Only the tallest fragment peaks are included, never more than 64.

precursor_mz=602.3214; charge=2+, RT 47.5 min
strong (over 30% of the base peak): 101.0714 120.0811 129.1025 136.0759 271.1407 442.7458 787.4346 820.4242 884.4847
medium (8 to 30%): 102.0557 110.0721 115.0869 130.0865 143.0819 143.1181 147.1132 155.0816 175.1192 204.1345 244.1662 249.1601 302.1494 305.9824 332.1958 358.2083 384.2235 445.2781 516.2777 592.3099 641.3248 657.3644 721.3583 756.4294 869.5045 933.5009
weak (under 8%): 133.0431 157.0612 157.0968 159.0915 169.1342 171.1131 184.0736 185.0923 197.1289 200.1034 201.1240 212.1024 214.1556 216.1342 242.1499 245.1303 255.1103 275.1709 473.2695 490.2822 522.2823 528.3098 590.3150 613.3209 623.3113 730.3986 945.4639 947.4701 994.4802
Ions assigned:
ion	m/z
imm(Q)	101.0714
imm(E)	102.0557
a2	115.0869
y1-H2O	129.1025
y1-NH3	130.0865
b2	143.0819
y1	147.1132
y2	204.1345
internal LGA	242.1499
b3	271.1407
y3	275.1709
y4	332.1958
b4	384.2235
y5	445.2781
y10-H2O(2+)	522.2823
y6	592.3099
y7	721.3583
y8-CH4SO	756.4294
y8	820.4242
y9-CH4SO	869.5045
y9	933.5009
Proposed sequence: AAQLVEM[+15.9949]LGAGK (prob. 99%)
Modified residues: oxidation on M7
Intensity explained: 44%
Cleavages seen: 10 of 11
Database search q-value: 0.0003
Taxon: Clostridioides difficile

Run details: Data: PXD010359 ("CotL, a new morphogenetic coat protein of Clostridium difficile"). The sample analysed here came from Clostridioides difficile 630. The study characterises CotL, a spore coat protein of Clostridioides difficile needed for assembly of the spore coat and exosporium. Shotgun proteomics of purified spores was used to identify spore proteins. Only one run, from strain 630 spores, is deposited here. Sample details: strain: 630; material: spores; extract: total spore proteins, urea 8 M. Proteins were cut into peptides with trypsin. Peptides were fragmented with HCD and the spectra were recorded on Q Exactive HF.